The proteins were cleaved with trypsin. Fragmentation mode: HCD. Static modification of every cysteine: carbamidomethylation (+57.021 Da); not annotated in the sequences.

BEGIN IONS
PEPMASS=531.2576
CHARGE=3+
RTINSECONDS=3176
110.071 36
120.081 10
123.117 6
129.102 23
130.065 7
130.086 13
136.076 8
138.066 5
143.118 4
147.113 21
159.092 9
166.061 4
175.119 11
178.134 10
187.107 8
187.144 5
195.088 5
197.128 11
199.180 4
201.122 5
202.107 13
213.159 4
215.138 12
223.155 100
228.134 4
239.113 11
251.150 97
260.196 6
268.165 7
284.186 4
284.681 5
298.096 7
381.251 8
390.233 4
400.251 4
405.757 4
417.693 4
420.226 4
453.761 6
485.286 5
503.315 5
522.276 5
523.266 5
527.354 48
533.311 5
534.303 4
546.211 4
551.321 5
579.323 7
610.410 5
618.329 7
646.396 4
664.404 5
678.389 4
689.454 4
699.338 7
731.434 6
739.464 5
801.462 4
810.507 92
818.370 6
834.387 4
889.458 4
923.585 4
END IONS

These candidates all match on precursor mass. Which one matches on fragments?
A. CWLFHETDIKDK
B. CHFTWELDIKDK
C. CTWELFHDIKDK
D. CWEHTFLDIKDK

The answer is B. Matched b and y ions stand at 3 for A, 6 for B, 3 for C and 4 for D.

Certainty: 99%
Peak identities: [(110.071, "immonium H"), (120.081, "immonium F"), (129.102, "y1-H2O"), (130.086, "y1-NH3"), (147.113, "y1"), (159.092, "immonium W"), (187.107, "y3-NH3 2+"), (298.096, "b2"), (390.233, "y3"), (503.315, "y4"), (546.211, "b4"), (731.434, "y6")]